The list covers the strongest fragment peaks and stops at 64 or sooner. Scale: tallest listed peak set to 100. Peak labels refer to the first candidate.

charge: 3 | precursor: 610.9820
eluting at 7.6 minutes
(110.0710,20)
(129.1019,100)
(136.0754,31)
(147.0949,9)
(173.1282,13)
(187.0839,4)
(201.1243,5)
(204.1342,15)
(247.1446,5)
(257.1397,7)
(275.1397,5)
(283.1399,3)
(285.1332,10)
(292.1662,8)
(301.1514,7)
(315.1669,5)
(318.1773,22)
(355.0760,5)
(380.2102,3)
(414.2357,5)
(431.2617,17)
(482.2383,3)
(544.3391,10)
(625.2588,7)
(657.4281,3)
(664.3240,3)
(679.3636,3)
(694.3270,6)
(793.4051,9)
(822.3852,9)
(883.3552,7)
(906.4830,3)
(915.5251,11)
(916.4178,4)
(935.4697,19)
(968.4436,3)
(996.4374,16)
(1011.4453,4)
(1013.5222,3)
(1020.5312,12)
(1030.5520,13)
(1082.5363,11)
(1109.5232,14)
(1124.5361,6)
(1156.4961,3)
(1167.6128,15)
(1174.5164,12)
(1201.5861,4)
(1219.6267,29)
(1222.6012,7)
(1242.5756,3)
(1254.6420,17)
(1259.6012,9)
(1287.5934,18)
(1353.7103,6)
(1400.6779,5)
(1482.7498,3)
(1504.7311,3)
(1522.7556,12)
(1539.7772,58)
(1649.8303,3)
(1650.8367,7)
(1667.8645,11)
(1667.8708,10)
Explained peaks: y2 at 204.1342; y3 at 318.1773; y4 at 431.2617; y5 at 544.3391; y6 at 657.4281; y9 at 915.5251; y10 at 1030.5520; y11 at 1167.6128; y12 at 1254.6420; y13 at 1353.7103; y14 at 1482.7498; y15 at 1539.7772; y16 at 1667.8708; b2 at 292.1662; b6 at 664.3240; b8 at 916.4178; b11 at 1174.5164; b12 at 1287.5934; b13 at 1400.6779; y1-H2O at 129.1019; y3-NH3 at 301.1514; y4-NH3 at 414.2357; y10-NH3 at 1013.5222; y15-NH3 at 1522.7556; y16-NH3 at 1650.8367; b2-NH3 at 275.1397; b11-H2O at 1156.4961; a12 at 1259.6012; int(KGE) at 315.1669; immonium H at 110.0710; immonium Y at 136.0754
Candidates: {"YKGEVSHDGSNLIINGK": "high"}
Mods: none
Molecular formula: C79H127N23O27
Calculated monoisotopic mass: 1829.9272 Da
Error: -1.6 ppm
Share of listed intensity explained: 64%
Backbone bonds with an ion: 13 of 16
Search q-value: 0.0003
Observed mass: 1829.924 Da
Order taken from the database: G9-N11, G16-K17

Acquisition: Protease: trypsin.